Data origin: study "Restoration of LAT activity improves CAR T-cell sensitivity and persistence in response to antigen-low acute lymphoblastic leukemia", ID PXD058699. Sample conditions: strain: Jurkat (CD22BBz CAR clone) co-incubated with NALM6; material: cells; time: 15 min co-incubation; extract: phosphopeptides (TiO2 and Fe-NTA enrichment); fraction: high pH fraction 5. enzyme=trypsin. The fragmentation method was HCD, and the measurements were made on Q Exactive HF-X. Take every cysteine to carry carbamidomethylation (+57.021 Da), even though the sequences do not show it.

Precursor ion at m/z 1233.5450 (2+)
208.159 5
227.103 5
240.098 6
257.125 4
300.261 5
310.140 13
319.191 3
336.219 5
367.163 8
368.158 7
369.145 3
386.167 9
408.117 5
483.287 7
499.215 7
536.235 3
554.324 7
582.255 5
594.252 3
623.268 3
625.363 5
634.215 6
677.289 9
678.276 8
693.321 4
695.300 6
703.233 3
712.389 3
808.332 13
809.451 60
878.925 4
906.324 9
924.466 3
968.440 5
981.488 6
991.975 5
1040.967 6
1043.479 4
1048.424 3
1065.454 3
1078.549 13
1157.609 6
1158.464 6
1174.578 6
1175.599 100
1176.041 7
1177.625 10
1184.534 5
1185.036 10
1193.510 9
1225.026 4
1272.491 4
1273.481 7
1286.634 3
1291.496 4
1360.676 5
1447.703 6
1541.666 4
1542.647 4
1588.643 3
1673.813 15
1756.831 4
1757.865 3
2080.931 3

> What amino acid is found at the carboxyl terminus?
Lysine, written K.

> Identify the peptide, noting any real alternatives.
1. QQEPET[Phospho]PESGQPPGDPSAAFQGK[Label:2H(4)]	99%

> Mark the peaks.
y2+ = 208.16, y3+ = 336.22, y4+ = 483.29, y5+ = 554.32, y6+ = 625.36, y7+ = 712.39, y8+ = 809.45, y9+ = 924.47, y10+ = 981.49, y11+ = 1078.55, y12+ = 1175.60, y14+ = 1360.68, y15+ = 1447.70, y17+ = 1673.81, y20+ = 2080.93, y20++ = 1040.97, b2+ = 257.13, b3+ = 386.17, b11+ = 1291.50, y3-NH3+ = 319.19, y12-H2O+ = 1157.61, y13-NH3+ = 1286.63, y18-H3PO4+ = 1756.83, y18-H3PO4++ = 878.93, y20-H3PO4++ = 991.98, b2-NH3+ = 240.10, b3-H2O+ = 368.16, b3-NH3+ = 369.15, b5-H2O+ = 594.25, b6-H3PO4+ = 695.30, b10-H3PO4+ = 1065.45, b11-H3PO4+ = 1193.51, b11-H2O+ = 1273.48, precursor-NH3++ = 1225.03, int. EP = 227.10, int. PPGD = 367.16, int. PET[Phospho] = 408.12, int. PESGQ = 499.22, int. PET[Phospho]PE = 634.22

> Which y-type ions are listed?
y2, y3, y4, y5, y6, y7, y8, y9, y10, y11, y12, y14, y15, y17 and y20.

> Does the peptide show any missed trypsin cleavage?
There are none.

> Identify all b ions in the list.
b2, b3 and b11.